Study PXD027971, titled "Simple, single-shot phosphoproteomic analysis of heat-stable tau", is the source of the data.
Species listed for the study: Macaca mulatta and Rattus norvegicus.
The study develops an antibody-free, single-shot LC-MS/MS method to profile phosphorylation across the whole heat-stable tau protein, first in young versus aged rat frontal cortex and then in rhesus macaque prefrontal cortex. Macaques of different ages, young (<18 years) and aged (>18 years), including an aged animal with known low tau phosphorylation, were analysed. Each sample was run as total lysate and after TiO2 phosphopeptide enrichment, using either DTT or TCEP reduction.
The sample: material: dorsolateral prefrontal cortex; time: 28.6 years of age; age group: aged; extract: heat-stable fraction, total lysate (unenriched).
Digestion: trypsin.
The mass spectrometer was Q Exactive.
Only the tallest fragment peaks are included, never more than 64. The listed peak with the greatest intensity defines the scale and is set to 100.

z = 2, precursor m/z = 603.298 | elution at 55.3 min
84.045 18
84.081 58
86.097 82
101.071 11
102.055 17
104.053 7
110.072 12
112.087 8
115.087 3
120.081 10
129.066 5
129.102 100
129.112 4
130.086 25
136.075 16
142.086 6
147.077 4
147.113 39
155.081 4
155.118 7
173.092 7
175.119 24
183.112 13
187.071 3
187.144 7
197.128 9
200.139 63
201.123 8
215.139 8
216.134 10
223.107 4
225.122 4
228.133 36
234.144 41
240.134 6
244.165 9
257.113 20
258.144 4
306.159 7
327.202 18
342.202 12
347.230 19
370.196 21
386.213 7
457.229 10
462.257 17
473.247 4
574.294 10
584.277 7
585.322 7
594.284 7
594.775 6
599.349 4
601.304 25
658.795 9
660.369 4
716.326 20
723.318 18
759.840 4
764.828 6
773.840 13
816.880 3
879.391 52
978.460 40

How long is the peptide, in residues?
10 amino acid residues.

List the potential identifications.
NLVYDQSPNR [confident, 99%]

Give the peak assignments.
86.097: immonium L/I
200.139: a2
879.391: y7
978.460: y8
228.133: b2
601.304: y5
175.119: y1
716.326: y6
84.045: immonium Q-NH3
327.202: b3
136.075: immonium Y
101.071: immonium Q
112.087: immonium R-NH3
386.213: y3
584.277: y5-NH3
473.247: y4
129.112: immonium R

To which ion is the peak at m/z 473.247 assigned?
You are looking at y4 at m/z 473.247, which corresponds to the last 4 residues (SPNR), charge 1+.

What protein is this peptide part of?
NudE neurodevelopment protein 1 (NDE1, A0A5F8AE77, Macaca mulatta), residues 276 to 285 (shared; other genes: 1).